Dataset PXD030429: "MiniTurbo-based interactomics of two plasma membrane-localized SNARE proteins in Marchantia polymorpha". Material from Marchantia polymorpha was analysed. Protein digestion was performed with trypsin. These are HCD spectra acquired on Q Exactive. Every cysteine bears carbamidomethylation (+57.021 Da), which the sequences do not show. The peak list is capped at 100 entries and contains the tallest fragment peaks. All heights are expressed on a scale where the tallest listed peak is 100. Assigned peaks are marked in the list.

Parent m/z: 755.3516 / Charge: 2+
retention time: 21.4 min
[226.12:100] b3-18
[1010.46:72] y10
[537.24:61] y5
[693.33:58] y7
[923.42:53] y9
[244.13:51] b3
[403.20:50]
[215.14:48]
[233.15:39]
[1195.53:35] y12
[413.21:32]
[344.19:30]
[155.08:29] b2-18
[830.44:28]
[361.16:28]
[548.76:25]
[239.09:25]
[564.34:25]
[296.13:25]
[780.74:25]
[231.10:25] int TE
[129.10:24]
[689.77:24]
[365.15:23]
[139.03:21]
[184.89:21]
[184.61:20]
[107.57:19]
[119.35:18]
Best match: ATAAGQSTEGVTM[+15.9949]GGR (strong)
Mods: oxidation on M13; Chemical formula: C58H100N20O25S; Monoisotopic mass: 1508.6889 Da; Error: -0.2 ppm; Matched intensity: 47%; Bond coverage: 6 of 15; Organism: Marchantia polymorpha; Neutral mass: 1508.689 Da; Stretches of unproven order: A1-A3, G5-Q6, T8-E9, G10-V11, T12-R16